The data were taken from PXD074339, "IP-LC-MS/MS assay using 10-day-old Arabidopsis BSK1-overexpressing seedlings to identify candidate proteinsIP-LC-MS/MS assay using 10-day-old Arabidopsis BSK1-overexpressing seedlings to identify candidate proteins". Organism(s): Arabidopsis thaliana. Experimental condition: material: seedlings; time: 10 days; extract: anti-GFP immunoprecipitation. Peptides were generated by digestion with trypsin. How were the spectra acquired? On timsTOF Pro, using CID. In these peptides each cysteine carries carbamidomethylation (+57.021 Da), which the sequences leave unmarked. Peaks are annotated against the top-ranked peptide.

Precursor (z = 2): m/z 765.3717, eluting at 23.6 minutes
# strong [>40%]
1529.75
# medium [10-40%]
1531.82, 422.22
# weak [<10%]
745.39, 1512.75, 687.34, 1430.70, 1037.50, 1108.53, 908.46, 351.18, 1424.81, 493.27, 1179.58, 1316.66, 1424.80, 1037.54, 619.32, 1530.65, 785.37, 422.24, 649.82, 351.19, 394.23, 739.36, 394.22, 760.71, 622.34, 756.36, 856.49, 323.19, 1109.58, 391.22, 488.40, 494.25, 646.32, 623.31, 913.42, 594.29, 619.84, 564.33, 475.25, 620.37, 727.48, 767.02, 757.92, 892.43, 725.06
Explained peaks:
745.39 → y7
908.46 → y8 +Y
1037.50 → y9 +E
1108.53 → y10 +A
1179.58 → y11 +A
1316.66 → y12 +H
687.34 → y13^2 +G
1430.70 → y14 +G
351.18 → b4
422.22 → b5 +A
493.27 → b6 +A
785.37 → b8 +EY
913.42 → b10 +GA
649.82 → y12-18^2
475.25 → b6-18
323.19 → a4
394.23 → a5
756.36 → precursor-18^2
1529.75 → precursor
Suggested sequence: VGGHAAEYGAEALER (prob. 99%)
Molecular formula: C65H100N20O23
Theoretical neutral mass: 1528.7270 Da
Precursor error: +1.2 ppm
Backbone bonds with an ion: 9 of 14
From protein: Hemoglobin subunit alpha (HBA, P01966)
Location: 18-32
Organism: Bos taurus
Precursor neutral mass: 1528.729 Da
Stretches of unproven order: G9-A10, E11-R15